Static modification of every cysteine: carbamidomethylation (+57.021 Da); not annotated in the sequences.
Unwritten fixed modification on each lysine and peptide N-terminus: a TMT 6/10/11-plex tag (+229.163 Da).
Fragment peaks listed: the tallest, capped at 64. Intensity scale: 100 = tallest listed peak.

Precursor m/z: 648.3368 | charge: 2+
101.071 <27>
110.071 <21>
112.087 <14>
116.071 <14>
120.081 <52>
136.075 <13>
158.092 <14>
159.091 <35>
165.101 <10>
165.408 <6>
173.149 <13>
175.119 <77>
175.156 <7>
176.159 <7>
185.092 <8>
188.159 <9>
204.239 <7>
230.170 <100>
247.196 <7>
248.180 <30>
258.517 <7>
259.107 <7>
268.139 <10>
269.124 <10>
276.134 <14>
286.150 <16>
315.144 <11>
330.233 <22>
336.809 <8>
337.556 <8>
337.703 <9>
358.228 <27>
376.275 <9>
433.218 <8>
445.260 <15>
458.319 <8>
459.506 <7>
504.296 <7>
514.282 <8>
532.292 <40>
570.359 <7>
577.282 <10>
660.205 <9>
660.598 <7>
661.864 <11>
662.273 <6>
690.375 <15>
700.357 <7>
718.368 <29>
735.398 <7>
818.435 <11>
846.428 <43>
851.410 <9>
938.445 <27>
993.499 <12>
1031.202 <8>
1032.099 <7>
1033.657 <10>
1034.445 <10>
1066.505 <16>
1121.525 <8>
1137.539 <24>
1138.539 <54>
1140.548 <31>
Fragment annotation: 101.07: Imm-Q | 112.09: Imm-R-NH3 | 120.08: Imm-F | 158.09: y1-NH3 | 159.09: Imm-W | 175.12: y1 | 230.17: cleaved tag | 276.13: int QF | 286.15: y2-NH3 | 315.14: int WQ | 330.23: a1 | 358.23: b1 | 433.22: y3-NH3 | 445.26: b2 | 504.30: a3 | 514.28: b3-H2O | 532.29: b3 | 690.38: a4 | 700.36: b4-H2O | 718.37: b4 | 818.44: a5 | 846.43: b5 | 851.41: y6 | 938.45: y7 | 993.50: b6
Best candidate: QSSWQFQR, almost certain, 99%
Formula: C55[13C]4H87N16[15N]O16; Monoisotopic mass: 1294.6621 Da; Precursor mass error: -2.4 ppm; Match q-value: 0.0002; Source protein: Filamin A-interacting protein 1-like (Filip1l, Q6P6L0); Location: 1037-1044; Protein's organism: Mus musculus; Observed mass: 1294.659 Da; Residues whose order the peaks leave open: none

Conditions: Sample source (organism): Mus musculus. Recorded for this sample: material: primary lung fibroblasts; tmt channels: control, hypoosmotic, hyperosmotic, low temperature, high temperature (duplicates) mixed in one run. The digestion used trypsin. Instrument: Q Exactive; fragmentation: HCD.